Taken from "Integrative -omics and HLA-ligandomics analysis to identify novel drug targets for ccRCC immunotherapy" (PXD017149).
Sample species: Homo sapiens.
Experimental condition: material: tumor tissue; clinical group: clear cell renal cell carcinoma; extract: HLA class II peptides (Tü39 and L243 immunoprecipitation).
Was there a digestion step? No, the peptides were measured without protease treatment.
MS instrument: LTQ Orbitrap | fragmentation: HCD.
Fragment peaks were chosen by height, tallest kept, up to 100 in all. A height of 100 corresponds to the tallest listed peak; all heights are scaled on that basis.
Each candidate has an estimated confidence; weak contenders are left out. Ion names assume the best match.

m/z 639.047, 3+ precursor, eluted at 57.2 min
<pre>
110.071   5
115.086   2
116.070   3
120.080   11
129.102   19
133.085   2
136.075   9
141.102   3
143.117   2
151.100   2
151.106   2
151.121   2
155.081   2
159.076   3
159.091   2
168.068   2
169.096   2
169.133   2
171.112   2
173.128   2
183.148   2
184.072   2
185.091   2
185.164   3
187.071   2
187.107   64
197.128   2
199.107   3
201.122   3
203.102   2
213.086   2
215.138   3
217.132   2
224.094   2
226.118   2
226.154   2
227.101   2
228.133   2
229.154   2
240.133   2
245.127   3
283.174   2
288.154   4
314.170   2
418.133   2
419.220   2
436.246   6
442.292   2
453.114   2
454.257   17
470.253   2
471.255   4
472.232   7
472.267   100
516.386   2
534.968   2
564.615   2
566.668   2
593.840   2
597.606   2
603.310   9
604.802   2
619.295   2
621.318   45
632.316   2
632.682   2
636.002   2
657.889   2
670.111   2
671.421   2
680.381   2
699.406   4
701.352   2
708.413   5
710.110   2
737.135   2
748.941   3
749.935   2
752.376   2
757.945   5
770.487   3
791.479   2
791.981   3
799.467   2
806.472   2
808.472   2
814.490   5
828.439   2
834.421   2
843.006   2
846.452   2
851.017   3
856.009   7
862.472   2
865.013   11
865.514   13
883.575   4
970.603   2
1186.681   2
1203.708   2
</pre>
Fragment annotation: 187.107 is y2 | 288.154 is y3 | 245.127 is b2 | 671.421 is b6 | 770.487 is b7 | 883.575 is b8 | 442.292 is b8++ | 970.603 is b9 | 1186.681 is b11 | 593.840 is b11++ | 657.889 is b12++ | 708.413 is b13++ | 757.945 is b14++ | 814.490 is b15++ | 865.013 is b16++ | 169.096 is y2-H2O | 699.406 is b13-H2O++ | 748.941 is b14-H2O++ | 856.009 is b16-H2O++ | 217.132 is a2 | 283.174 is internal PGK | 120.080 is Imm-F | 865.514 is b16++ iso1
Peptide call: FPGKKLVLSSEKTVLTPA
Confidence: 99%
Modified residues: none; Calculated monoisotopic mass: 1914.1190 Da; Intensity explained: 31%; Bonds covered: 11 of 17; Protein's organism: Homo sapiens; Measured neutral mass: 1914.119 Da